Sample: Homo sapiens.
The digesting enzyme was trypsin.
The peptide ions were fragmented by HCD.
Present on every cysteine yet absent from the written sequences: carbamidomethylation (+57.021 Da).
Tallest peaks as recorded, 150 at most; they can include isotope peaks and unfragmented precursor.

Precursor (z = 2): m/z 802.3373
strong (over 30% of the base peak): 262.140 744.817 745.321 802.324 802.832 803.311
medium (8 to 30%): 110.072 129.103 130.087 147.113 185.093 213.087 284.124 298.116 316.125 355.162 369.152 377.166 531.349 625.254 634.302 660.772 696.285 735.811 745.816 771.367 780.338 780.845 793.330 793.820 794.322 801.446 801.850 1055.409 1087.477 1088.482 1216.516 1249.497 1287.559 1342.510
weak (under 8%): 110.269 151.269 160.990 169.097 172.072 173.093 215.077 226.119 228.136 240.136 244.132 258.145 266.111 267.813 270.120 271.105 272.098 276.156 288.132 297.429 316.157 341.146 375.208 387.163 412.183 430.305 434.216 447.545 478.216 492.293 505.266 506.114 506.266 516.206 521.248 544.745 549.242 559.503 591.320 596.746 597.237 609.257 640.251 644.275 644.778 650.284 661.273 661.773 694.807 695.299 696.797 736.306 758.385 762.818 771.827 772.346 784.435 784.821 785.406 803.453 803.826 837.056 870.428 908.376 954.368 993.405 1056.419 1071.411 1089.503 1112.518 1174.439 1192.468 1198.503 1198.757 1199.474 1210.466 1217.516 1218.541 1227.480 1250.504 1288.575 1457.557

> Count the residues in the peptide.
15 residues in total.

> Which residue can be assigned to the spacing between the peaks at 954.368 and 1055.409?
Spacing 101.041 -> threonine (T), residue mass 101.048.

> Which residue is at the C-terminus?
Lysine [K].

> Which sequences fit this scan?
DPAAGHTEESMTDDK, confident, 99%

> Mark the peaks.
y14++: 744.82
y14++ M+1: 745.32
y2: 262.14
parent-H2O++: 793.33
y1: 147.11
y1-H2O: 129.10
b3: 284.12
y9: 1055.41
y6: 696.29
y14++ M+2: 745.82
parent-NH3++: 793.82
y12++: 660.77
y11: 1249.50
b2: 213.09
a2: 185.09
imm(H): 110.07
y1-NH3: 130.09
parent-NH3++ M+1: 794.32
y3: 377.17
b4: 355.16
y14-H2O++: 735.81
y11++: 625.25
b13: 1342.51
internal PAA: 240.14
y10: 1192.47
y8: 954.37
y4: 478.22
y11 M+1: 1250.50
y10++: 596.75
a6: 521.25
y9 M+1: 1056.42
b6: 549.24
internal PA: 169.10
b12: 1227.48
y12++ M+1: 661.27
b5: 412.18
y12++ M+2: 661.77
b14: 1457.56
y5: 609.26
b7: 650.28
y2-H2O: 244.13
b3-H2O: 266.11
internal PAAGH: 434.22
b9: 908.38

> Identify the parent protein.
Proliferation marker protein Ki-67 (MKI67, P46013), residues 2805 to 2819.